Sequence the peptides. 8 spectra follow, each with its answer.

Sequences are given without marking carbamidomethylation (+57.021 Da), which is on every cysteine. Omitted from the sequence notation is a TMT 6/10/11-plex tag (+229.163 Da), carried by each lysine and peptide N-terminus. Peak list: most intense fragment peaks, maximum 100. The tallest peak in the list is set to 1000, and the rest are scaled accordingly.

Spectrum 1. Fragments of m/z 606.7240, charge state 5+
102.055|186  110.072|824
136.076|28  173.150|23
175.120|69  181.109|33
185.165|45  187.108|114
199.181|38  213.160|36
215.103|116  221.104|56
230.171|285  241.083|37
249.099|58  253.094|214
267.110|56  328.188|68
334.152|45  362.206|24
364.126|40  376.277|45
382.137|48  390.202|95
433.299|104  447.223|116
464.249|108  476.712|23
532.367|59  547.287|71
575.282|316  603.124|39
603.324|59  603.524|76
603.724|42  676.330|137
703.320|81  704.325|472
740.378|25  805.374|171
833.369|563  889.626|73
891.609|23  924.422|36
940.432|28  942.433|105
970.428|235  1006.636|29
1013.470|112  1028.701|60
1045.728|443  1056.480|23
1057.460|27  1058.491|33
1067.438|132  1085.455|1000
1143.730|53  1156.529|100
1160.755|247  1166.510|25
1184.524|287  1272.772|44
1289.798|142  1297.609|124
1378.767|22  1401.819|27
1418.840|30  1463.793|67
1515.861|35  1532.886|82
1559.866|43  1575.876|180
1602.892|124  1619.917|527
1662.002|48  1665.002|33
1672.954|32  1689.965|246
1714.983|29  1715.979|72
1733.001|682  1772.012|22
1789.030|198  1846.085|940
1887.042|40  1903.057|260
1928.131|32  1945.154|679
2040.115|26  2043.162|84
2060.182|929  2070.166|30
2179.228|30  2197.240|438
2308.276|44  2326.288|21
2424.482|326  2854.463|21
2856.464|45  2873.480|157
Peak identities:
376.277 y1
433.299 y2
532.367 y3
889.626 y4
1045.728 y5
1160.755 y6
1289.798 y7
1418.840 y8
1532.886 y9
1619.917 y10
1733.001 y11
1846.085 y12
1945.154 y13
2060.182 y14
2197.240 y15
2326.288 y16
390.202 b1
447.223 b2
575.282 b3
704.325 b4
833.369 b5
970.428 b6
1085.455 b7
1184.524 b8
1297.609 b9
1028.701 y5-NH3
1143.730 y6-NH3
1272.772 y7-NH3
1401.819 y8-NH3
1515.861 y9-NH3
1602.892 y10-NH3
1714.983 y11-H2O
1715.979 y11-NH3
1928.131 y13-NH3
2043.162 y14-NH3
2179.228 y15-H2O
2308.276 y16-H2O
476.712 b6-H2O++
1067.438 b7-H2O
1166.510 b8-H2O
362.206 a1
547.287 a3
676.330 a4
805.374 a5
942.433 a6
1057.460 a7
1156.529 a8
603.124 precursor-H2O^5
603.324 precursor-NH3^5
185.165 int VL-CO
187.108 int DV-CO
213.160 int VL
215.103 int DV
249.099 int EH-H2O
253.094 int HD
267.110 int EH
328.188 int DVL
364.126 int EHD-H2O
382.137 int EHD
102.055 Imm-E
110.072 Imm-H
230.171 cleaved tag
603.524 precursor-NH3^5 isotope
603.724 precursor-NH3^5 2nd isotope
Interpretation: CGQEEHDVLLSNEEDRKVGK
Confidence: 0.99
Modifications: only the fixed ones; Calculated monoisotopic mass: 3028.5856 Da; Source protein: Testin (TES, Q9UGI8); Species: Homo sapiens; Order not fixed by the main ion series: none

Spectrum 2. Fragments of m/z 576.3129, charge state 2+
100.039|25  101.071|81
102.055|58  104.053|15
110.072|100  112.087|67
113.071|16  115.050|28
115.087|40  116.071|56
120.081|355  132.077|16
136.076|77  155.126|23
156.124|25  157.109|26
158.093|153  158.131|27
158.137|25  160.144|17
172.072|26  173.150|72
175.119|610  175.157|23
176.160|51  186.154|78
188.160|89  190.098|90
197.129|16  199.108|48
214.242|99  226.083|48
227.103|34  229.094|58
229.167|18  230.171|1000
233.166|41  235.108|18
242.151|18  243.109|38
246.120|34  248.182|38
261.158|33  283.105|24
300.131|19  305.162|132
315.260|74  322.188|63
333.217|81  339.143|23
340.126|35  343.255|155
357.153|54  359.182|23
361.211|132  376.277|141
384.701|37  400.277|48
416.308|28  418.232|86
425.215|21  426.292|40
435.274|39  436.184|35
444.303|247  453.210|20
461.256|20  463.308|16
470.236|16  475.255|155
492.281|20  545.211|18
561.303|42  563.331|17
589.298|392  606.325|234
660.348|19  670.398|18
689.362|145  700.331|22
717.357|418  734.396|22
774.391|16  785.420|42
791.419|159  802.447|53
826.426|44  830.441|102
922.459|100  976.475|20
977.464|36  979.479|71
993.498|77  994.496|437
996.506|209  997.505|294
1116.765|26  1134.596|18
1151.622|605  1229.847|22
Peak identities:
175.119 y1
322.188 y2
435.274 y3
563.331 y4
734.396 y6
791.419 y7
361.211 b1
418.232 b2
475.255 b3
589.298 b4
717.357 b5
830.441 b6
157.109 y1-H2O
158.093 y1-NH3
305.162 y2-NH3
660.348 y5-NH3
774.391 y7-NH3
700.331 b5-NH3
333.217 a1
561.303 a4
689.362 a5
802.447 a6
1151.622 precursor
229.094 int GGN
300.131 int GNQ
357.153 int GGNQ
101.071 Imm-Q
104.053 Imm-M
112.087 Imm-R-NH3
120.081 Imm-F
230.171 cleaved tag
Interpretation: MGGNQLFR
Confidence: 0.99
Modifications: only the fixed ones; Calculated monoisotopic mass: 1150.6120 Da; Source protein: N-acetylgalactosaminyltransferase 7 (GALNT7, Q86SF2); Species: Homo sapiens; Order not fixed by the main ion series: none

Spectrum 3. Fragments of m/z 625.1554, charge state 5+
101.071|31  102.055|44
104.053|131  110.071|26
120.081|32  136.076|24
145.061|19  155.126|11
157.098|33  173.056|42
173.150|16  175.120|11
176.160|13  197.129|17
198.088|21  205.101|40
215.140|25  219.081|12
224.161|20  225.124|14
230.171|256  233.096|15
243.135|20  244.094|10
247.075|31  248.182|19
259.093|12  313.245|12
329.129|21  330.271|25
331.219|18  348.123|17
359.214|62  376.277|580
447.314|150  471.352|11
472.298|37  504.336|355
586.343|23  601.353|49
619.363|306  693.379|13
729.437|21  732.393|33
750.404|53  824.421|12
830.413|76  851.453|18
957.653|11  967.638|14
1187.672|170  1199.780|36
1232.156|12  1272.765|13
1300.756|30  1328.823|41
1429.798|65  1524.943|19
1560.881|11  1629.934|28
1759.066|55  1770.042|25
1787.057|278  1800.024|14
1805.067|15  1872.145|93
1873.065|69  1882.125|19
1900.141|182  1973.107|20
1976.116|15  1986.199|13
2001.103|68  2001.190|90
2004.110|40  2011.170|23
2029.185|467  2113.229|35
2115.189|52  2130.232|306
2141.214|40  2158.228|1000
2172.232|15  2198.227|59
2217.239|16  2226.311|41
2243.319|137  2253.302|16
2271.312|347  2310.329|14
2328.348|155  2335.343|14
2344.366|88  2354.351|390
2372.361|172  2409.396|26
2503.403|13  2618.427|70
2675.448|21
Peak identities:
376.277 y1
447.314 y2
224.161 y2++
504.336 y3
619.363 y4
750.404 y5
851.453 y6
359.214 b1
472.298 b2
586.343 b3
830.413 b5
1187.672 b6
1300.756 b7
1429.798 b8
1787.057 b9
1900.141 b10
2029.185 b11
2158.228 b12
2271.312 b13
2372.361 b14
2503.403 b15
2618.427 b16
2675.448 b17
601.353 y4-H2O
732.393 y5-H2O
1770.042 b9-NH3
1882.125 b10-H2O
2011.170 b11-H2O
2141.214 b12-NH3
2253.302 b13-H2O
2354.351 b14-H2O
331.219 a1
1272.765 a7
1759.066 a9
1872.145 a10
2001.190 a11
2130.232 a12
2243.319 a13
2344.366 a14
145.061 int DG-CO
173.056 int DG
197.129 int LT-H2O
205.101 int TM-CO
215.140 int LT
219.081 int MD-CO
225.124 int LE-H2O
233.096 int TM
243.135 int LE
244.094 int NE
247.075 int MD
259.093 int EE
348.123 int TMD
471.352 int KL
729.437 int EKLE
957.653 int KLEK
102.055 Imm-E
104.053 Imm-M
230.171 cleaved tag
Interpretation: ELNEDKLEKLEELTMDGAK
Confidence: 0.99
Modifications: only the fixed ones; Calculated monoisotopic mass: 3120.7400 Da; Source protein: Nucleolar protein 56 (NOP56, O00567); Species: Homo sapiens; Order not fixed by the main ion series: E4-D5

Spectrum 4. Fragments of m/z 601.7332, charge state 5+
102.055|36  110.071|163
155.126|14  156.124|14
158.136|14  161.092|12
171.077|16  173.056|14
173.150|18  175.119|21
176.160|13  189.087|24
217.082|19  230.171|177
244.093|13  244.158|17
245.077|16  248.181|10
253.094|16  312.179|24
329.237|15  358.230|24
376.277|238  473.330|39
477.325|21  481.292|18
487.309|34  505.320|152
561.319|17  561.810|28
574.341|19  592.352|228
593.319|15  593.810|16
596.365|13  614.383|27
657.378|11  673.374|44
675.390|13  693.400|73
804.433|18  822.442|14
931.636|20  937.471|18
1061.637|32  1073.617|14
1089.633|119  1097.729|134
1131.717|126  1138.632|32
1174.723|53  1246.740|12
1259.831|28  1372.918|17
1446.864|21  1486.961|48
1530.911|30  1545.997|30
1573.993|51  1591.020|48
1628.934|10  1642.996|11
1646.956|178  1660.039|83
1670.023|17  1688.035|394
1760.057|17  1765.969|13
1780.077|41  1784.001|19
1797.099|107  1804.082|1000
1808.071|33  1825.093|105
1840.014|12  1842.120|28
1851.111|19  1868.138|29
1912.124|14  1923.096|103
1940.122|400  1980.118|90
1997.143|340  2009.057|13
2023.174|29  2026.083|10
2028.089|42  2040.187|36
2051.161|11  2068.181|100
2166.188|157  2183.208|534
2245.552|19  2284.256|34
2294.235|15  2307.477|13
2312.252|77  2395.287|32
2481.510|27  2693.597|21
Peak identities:
376.277 y1
505.320 y2
592.352 y3
693.400 y4
822.442 y5
937.471 y6
329.237 b1
1259.831 b5
1372.918 b6
1486.961 b7
1573.993 b8
1688.035 b9
1825.093 b10
1940.122 b11
1997.143 b12
2068.181 b13
2183.208 b14
2312.252 b15
487.309 y2-H2O
244.158 y2-H2O++
574.341 y3-H2O
675.390 y4-H2O
804.433 y5-H2O
1670.023 b9-H2O
1808.071 b10-NH3
1923.096 b11-NH3
1980.118 b12-NH3
2051.161 b13-NH3
2166.188 b14-NH3
2294.235 b15-H2O
2395.287 b16-H2O
1545.997 a8
1660.039 a9
1797.099 a10
1912.124 a11
2040.187 a13
2284.256 a15
161.092 int TS-CO
171.077 int TS-H2O
173.056 int DG
189.087 int TS
217.082 int SE
244.093 int DGA
245.077 int DE
253.094 int HD
102.055 Imm-E
110.071 Imm-H
230.171 cleaved tag
Interpretation: VSKKELNSNHDGADETSEK
Confidence: 0.99
Modifications: only the fixed ones; Calculated monoisotopic mass: 3003.6284 Da; Source protein: Isoform 2 of Protein SET (SET, Q01105-2); Species: Homo sapiens; Order not fixed by the main ion series: S2-E5

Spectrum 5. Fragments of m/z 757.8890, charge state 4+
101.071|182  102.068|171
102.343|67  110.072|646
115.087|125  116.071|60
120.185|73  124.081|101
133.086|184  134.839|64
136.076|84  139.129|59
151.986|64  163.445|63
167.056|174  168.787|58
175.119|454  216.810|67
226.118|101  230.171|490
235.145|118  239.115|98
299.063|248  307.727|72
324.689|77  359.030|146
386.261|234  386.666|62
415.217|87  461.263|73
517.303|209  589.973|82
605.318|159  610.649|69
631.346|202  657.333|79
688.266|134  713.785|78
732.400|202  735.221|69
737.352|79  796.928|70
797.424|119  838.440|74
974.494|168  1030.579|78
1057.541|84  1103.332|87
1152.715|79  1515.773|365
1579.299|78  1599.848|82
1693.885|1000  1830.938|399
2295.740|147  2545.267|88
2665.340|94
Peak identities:
175.119 y1
610.649 y13+++
386.261 b2
517.303 b3
631.346 b5
974.494 b9
1030.579 y6-H2O
838.440 y12-NH3++
226.118 int AGP
415.217 int AETI
101.071 Imm-Q
110.072 Imm-H
230.171 cleaved tag
Interpretation: GVMGGQSAGPQHTEAETIQKLCDR
Confidence: 0.90
Modifications: only the fixed ones; Calculated monoisotopic mass: 3027.5272 Da; Source protein: General vesicular transport factor p115 (USO1, O60763); Species: Homo sapiens; Order not fixed by the main ion series: G1-V2, Q6-G9, P10-Q11, H12-D23

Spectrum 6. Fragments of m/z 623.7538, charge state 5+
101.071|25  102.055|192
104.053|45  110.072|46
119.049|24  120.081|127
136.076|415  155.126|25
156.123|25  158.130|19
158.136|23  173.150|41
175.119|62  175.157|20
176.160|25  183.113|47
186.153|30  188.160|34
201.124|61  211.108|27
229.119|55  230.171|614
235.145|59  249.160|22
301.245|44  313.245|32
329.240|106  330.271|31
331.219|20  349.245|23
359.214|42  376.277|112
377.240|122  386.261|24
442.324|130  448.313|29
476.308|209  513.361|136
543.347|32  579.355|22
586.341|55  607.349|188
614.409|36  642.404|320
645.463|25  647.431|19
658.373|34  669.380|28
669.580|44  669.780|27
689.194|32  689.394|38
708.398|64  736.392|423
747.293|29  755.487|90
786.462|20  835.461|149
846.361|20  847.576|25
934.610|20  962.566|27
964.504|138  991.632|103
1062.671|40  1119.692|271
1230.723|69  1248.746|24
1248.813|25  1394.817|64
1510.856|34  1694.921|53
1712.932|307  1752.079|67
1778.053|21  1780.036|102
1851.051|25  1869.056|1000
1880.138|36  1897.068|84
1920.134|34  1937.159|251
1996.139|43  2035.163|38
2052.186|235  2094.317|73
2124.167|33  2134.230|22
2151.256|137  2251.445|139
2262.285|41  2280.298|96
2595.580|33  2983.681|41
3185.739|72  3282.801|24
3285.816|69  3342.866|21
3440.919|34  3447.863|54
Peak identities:
376.277 y1
847.576 y3
934.610 y4
991.632 y5
331.219 y5+++
1062.671 y6
1119.692 y7
1394.817 y9
1752.079 y10
1880.138 y11
1937.159 y12
2052.186 y13
2151.256 y14
2280.298 y15
377.240 b1
476.308 b2
607.349 b3
736.392 b4
835.461 b5
964.504 b6
1230.723 y8-NH3
689.394 y9-NH3++
1920.134 y12-NH3
2035.163 y13-NH3
2134.230 y14-NH3
2262.285 y15-H2O
349.245 a1
448.313 a2
579.355 a3
708.398 a4
543.347 int GQK
658.373 int DGQK
101.071 Imm-Q
102.055 Imm-E
104.053 Imm-M
120.081 Imm-F
230.171 cleaved tag
Interpretation: FVMEVEVDGQKFQGAGSNKK
Confidence: 0.99
Modifications: only the fixed ones; Calculated monoisotopic mass: 3113.7355 Da; Source protein: Interleukin enhancer-binding factor 3 (ILF3, Q12906); Species: Homo sapiens; Order not fixed by the main ion series: F12-Q13, N18-K19

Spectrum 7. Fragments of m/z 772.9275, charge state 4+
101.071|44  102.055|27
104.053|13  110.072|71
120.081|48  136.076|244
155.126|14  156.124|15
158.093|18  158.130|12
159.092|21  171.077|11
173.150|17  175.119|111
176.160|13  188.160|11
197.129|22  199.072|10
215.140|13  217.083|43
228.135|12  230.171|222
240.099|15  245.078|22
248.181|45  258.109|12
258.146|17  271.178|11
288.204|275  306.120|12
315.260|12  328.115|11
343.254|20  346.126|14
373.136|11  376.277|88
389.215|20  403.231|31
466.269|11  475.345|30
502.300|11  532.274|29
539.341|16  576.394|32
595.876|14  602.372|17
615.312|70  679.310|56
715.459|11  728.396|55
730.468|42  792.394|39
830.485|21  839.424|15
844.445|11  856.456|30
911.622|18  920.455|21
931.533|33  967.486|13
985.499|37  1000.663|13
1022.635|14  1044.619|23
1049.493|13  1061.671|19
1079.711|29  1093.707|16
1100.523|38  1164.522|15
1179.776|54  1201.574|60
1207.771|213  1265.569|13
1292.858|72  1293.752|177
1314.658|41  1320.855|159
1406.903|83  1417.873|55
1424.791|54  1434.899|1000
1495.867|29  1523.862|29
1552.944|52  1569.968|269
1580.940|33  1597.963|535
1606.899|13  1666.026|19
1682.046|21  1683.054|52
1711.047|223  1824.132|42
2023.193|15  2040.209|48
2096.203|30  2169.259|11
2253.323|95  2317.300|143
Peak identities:
175.119 y1
288.204 y2
403.231 y3
532.274 y4
679.310 y5
792.394 y6
920.455 y7
1049.493 y8
1164.522 y9
1265.569 y10
911.622 b4
1079.711 b6
1207.771 b7
1320.855 b8
1434.899 b9
1597.963 b10
1711.047 b11
1824.132 b12
2040.209 b14
2169.259 b15
158.093 y1-NH3
271.178 y2-NH3
615.312 y5-CH4SO
728.396 y6-CH4SO
856.456 y7-CH4SO
985.499 y8-CH4SO
1100.523 y9-CH4SO
1201.574 y10-CH4SO
1314.658 y11-CH4SO
595.876 b7-NH3++
1417.873 b9-NH3
1580.940 b10-NH3
2023.193 b14-NH3
1179.776 a7
1292.858 a8
1406.903 a9
1569.968 a10
1683.054 a11
197.129 int LT-H2O
199.072 int TD-H2O
215.140 int LT
217.083 int TD
228.135 int LN
240.099 int EQ-H2O
245.078 int DE
258.109 int EQ
328.115 int TDE-H2O
346.126 int TDE
373.136 int DEQ
101.071 Imm-Q
102.055 Imm-E
104.053 Imm-M
136.076 Imm-Y
230.171 cleaved tag
Interpretation: RKPAPAQLNYLLTDEQIM(ox)EDLR
Confidence: 0.99
Modifications: oxidation on M18; Calculated monoisotopic mass: 3087.6793 Da; Source protein: Sin3 histone deacetylase corepressor complex component SDS3 (SUDS3, Q9H7L9); Species: Homo sapiens; Order not fixed by the main ion series: R1-A4, P5-A6

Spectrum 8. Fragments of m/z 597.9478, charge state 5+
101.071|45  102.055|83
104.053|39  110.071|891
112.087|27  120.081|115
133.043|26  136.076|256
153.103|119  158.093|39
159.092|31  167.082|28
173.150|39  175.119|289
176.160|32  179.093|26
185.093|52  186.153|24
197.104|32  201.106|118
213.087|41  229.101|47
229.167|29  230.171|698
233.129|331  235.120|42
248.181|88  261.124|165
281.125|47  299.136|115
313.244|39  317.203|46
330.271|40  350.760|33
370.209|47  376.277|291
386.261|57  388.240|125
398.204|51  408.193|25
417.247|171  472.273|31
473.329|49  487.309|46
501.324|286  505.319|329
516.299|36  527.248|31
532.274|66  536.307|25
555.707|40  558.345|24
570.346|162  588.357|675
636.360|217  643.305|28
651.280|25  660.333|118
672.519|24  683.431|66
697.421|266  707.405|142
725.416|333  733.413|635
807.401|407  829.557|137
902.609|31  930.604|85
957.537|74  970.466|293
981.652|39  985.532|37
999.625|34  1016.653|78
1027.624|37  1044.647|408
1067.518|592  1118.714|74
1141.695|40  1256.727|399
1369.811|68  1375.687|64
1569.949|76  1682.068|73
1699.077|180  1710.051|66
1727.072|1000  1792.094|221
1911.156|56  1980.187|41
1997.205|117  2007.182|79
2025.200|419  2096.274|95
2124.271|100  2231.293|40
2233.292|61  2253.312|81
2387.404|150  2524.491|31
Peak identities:
376.277 y1
505.319 y2
636.360 y3
733.413 y4
350.760 b2++
829.557 b3
930.604 b4
1044.647 b5
1141.695 b6
1256.727 b7
1369.811 b8
1727.072 b9
1911.156 b11
2025.200 b12
2124.271 b13
2253.312 b14
487.309 y2-H2O
1027.624 b5-NH3
1710.051 b9-NH3
2007.182 b12-H2O
672.519 a2
902.609 a4
1016.653 a5
1699.077 a9
1997.205 a12
2096.274 a13
281.125 int PSN-H2O
299.136 int PSN
398.204 int PSNV
527.248 int PSNVE
683.431 int PDIK
102.055 Imm-E
104.053 Imm-M
230.171 cleaved tag
Interpretation: KLETNPDIKPSNVEPMEK
Confidence: 0.99
Modifications: only the fixed ones; Calculated monoisotopic mass: 2984.7028 Da; Source protein: Guanine nucleotide-binding protein-like 3 (GNL3, Q9BVP2); Species: Homo sapiens; Order not fixed by the main ion series: K1-L2, P10-S11

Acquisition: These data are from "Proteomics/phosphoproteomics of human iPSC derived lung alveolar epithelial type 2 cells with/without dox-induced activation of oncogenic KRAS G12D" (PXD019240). The sample material stems from Homo sapiens. Proteins were digested with trypsin. Mass spectrometer used: Q Exactive HF-X. Charge deconvolution was applied to those fragments whose charge was readable.